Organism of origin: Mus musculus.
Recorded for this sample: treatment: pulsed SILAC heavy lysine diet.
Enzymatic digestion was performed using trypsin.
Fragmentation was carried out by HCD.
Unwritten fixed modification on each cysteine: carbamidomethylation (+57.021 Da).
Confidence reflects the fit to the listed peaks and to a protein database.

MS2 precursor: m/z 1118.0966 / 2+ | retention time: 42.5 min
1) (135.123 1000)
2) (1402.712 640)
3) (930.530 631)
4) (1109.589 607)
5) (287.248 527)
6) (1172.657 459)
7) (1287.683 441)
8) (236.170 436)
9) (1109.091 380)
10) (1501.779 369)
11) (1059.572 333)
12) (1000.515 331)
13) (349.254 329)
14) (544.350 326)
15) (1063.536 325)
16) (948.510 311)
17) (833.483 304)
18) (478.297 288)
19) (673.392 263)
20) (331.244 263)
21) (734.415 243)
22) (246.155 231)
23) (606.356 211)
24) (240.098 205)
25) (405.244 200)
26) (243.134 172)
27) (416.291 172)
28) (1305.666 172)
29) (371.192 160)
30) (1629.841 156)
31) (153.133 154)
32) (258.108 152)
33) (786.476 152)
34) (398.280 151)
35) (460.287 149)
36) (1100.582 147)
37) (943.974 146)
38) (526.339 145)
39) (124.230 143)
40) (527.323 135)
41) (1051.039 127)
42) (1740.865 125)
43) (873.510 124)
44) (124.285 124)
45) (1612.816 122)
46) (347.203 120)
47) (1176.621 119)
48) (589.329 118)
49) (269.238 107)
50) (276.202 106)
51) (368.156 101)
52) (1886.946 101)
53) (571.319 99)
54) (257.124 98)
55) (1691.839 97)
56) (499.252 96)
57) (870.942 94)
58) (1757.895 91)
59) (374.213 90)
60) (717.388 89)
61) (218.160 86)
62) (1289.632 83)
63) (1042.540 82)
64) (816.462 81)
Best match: TK(+6.02)LEQQVDDLEGSLEQEK(+6.02)K(+6.02)
Estimated confidence: confident, 99%
Molecular formula: C75[13C]18H157N25O37
Calculated monoisotopic mass: 2234.1776 Da
Precursor error: +0.5 ppm
Matched intensity: 89%
Cleavages seen: 17 of 18
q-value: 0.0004
Observed mass: 2234.179 Da
Order not shown by the fragments: T1-K2
Fragment matches: 135.123 (y1-H2O), 153.133 (y1), 218.160 (b2-H2O), 236.170 (b2), 240.098 (int(EQ-H2O)), 243.134 (int(LE)), 257.124 (int(QQ)), 258.108 (int(EQ)), 269.238 (y2-H2O), 287.248 (y2), 331.244 (b3-H2O), 349.254 (b3), 371.192 (int(LEQ)), 398.280 (y3-H2O), 416.291 (y3), 460.287 (b4-H2O), 478.297 (b4), 499.252 (int(LEQQ)), 526.339 (y4-H2O), 527.323 (y4-NH3), 544.350 (y4), 589.329 (b5-NH3), 606.356 (b5), 673.392 (y5), 717.388 (b6-NH3), 734.415 (b6), 786.476 (y6), 816.462 (b7-NH3), 833.483 (b7), 870.942 (y15-NH3++), 873.510 (y7), 930.530 (y8), 943.974 (y16++), 948.510 (b8), 1000.515 (y17++), 1042.540 (y9-NH3), 1059.572 (y9), 1063.536 (b9), 1109.091 (parent-H2O++), 1109.589 (parent-NH3++), 1172.657 (y10), 1176.621 (b10), 1287.683 (y11), 1305.666 (b11), 1402.712 (y12), 1501.779 (y13), 1612.816 (y14-NH3), 1629.841 (y14), 1691.839 (b15), 1740.865 (y15-NH3), 1757.895 (y15), 1886.946 (y16)